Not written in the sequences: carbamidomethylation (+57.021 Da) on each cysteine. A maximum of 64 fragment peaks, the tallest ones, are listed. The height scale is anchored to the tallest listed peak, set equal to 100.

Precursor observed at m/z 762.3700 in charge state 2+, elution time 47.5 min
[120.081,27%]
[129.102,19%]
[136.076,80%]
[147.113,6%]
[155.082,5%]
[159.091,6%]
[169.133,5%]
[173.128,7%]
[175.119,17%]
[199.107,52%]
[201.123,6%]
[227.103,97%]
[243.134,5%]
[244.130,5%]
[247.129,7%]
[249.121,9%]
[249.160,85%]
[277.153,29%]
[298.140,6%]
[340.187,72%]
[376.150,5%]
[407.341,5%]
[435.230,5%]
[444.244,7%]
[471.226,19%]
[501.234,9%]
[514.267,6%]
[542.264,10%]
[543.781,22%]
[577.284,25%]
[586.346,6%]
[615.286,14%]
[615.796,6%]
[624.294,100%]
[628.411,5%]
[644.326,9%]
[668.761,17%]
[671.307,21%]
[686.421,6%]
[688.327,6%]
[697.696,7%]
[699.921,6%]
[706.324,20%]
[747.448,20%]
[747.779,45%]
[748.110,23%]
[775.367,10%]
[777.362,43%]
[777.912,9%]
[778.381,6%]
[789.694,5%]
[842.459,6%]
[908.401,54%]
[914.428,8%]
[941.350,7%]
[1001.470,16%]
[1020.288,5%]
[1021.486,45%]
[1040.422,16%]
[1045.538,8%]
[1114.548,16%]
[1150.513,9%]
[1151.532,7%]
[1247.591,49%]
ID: YLPELMAEKDSLD
Assignment confidence: 0.99
Precursor mass error: +1.9 ppm
Order not shown by the fragments: Y1-L2, P3-E4, K9-S11, L12-D13
Fragment assignments: immonium Y (136.076); int SL-CO (173.128); int PE-CO (199.107); int SL (201.123); int PE (227.103); int EL (243.134); int KD (244.130); y2 (247.129); a2 (249.160); b2 (277.153); int LPE (340.187); int KDSL (444.244); int PELM (471.226); int PELMA (542.264); y5 (577.284); y11-H2O(2+) (615.286); y11(2+) (624.294); int PELMAE (671.307); y6 (706.324); y7 (777.362); y8 (908.401); y9 (1021.486); y11 (1247.591)

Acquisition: The sample analysed here came from Homo sapiens. Fragmented using HCD.